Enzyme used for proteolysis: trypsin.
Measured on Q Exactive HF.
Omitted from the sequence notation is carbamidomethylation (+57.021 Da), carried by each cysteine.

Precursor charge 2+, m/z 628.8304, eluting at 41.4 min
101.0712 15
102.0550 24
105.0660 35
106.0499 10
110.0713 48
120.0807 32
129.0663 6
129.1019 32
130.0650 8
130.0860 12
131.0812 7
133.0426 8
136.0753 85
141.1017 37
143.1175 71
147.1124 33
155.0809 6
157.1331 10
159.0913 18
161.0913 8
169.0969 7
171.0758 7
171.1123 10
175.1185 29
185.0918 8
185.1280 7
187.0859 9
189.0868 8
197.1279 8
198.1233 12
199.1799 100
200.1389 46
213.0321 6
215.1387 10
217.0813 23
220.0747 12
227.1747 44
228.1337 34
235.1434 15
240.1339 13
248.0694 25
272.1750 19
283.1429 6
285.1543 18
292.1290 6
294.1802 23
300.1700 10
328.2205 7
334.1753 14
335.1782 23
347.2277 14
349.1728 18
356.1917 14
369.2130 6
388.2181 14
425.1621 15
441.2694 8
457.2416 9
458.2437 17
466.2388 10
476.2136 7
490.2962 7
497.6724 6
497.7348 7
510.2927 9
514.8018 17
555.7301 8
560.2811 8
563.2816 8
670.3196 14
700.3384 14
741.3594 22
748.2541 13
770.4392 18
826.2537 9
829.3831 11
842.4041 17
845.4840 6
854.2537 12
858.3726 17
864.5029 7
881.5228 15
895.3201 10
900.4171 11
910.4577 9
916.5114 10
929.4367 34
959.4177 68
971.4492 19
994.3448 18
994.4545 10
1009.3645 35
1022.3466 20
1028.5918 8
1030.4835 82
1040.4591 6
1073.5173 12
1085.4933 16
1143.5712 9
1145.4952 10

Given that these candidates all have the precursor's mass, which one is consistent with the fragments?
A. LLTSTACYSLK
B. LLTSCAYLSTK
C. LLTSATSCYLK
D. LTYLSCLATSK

Best fit: A
b and y ions with a match: 11 for A, 7 for B, 8 for C and 3 for D.

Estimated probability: 0.99
Fragment assignments:
- 129.10: y1-H2O
- 130.09: y1-NH3
- 133.04: imm. C(cam)
- 136.08: imm. Y
- 147.11: y1
- 199.18: a2
- 227.17: b2
- 328.22: b3
- 347.23: y3
- 510.29: y4
- 563.28: y10-H2O++
- 670.32: y5
- 741.36: y6
- 842.40: y7
- 929.44: y8
- 1030.48: y9
- 1143.57: y10